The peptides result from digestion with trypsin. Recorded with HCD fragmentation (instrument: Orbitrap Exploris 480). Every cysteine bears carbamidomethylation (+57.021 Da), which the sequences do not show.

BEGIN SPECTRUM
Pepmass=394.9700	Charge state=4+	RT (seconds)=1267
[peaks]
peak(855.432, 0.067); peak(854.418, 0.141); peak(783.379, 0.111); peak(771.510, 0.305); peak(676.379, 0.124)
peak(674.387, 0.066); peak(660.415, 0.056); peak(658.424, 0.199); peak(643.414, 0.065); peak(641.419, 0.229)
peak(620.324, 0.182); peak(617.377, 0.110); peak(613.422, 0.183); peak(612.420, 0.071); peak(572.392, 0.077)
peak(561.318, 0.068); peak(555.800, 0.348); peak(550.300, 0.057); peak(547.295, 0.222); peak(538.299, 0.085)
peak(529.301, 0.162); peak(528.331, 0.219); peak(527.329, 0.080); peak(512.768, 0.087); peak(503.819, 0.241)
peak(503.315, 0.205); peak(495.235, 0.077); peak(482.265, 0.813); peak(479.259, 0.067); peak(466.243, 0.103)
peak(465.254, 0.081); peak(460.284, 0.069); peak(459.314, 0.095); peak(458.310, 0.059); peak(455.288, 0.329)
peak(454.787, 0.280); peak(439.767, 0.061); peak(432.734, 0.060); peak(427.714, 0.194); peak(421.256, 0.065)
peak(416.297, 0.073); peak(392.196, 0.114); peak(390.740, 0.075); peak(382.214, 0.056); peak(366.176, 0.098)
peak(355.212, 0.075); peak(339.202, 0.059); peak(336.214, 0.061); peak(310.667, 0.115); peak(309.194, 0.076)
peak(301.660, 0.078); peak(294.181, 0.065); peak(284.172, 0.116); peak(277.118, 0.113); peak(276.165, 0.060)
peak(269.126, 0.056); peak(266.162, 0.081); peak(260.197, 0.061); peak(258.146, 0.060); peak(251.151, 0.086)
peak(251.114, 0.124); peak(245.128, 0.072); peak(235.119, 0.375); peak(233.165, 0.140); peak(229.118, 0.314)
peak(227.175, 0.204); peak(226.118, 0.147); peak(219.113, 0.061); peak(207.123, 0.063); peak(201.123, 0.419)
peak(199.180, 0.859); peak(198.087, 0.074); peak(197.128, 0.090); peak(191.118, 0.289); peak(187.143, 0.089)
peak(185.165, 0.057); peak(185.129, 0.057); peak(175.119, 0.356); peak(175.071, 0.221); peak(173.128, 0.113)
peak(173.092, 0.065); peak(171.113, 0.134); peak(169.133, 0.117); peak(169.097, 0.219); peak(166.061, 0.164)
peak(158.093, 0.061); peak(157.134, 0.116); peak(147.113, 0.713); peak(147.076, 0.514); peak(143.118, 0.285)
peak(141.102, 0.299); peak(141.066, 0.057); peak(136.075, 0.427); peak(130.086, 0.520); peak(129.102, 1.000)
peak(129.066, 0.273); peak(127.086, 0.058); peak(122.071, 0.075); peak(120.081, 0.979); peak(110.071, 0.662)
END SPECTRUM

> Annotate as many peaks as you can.
147.113  y1
284.172  y2
355.212  y3
620.324  y5
310.667  y5 2+
783.379  y6
392.196  y6 2+
854.418  y7
427.714  y7 2+
512.768  y9 2+
227.175  b2
129.102  y1-H2O
130.086  y1-NH3
266.162  y2-H2O
465.254  y4-H2O
466.243  y4-NH3
199.180  a2
226.118  int(PAG)
339.202  int(IPAG)
110.071  H immonium
136.075  Y immonium

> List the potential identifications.
LIPAGTGLAYHQAHK
Reliability: firm
Close rivals: none in contention

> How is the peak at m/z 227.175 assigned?
For m/z 227.175, the assignment is b2: the first 2 residues (LI), charge 1+.